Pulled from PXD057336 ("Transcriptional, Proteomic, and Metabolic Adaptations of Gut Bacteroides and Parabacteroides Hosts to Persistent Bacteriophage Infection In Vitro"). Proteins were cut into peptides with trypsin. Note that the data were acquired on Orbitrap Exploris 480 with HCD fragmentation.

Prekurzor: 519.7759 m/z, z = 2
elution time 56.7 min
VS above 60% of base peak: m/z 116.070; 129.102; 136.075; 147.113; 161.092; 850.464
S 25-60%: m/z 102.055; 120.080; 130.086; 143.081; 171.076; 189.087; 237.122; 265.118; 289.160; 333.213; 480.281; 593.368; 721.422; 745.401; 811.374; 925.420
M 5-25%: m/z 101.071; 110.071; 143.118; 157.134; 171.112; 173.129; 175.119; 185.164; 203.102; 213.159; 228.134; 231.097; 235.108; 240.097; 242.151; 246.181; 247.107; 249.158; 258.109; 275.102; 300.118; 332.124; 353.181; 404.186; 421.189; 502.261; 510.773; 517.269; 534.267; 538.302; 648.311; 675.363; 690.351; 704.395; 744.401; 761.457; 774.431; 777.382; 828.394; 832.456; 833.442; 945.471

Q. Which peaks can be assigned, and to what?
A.
y1	147.113
y2	246.181
y3	333.213
y4	480.281
y5	593.368
y6	721.422
y7	850.464
b2	189.087
y1-H2O	129.102
y1-NH3	130.086
y6-NH3	704.395
y7-H2O	832.456
y7-NH3	833.442
b2-H2O	171.076
b3-H2O	300.118
a2	161.092
p-H2O++	510.773
internal TE-CO	203.102
internal TE	231.097
internal FS	235.108
internal EQ-H2O	240.097
internal QL	242.151
internal EQ	258.109
imm Q	101.071
imm E	102.055
imm F	120.080

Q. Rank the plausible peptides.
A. STEQLFSVK
How sure: secure

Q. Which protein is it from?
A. HD/PDEase domain-containing protein (BILFYP9_00619, A0A6N2RFR9, Bacteroides intestinalis), residues 160 to 168; it is shared, with other genes numbering 5.

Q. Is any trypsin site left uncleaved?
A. The peptide contains none.

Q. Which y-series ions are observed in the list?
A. y1, y2, y3, y4, y5, y6 and y7.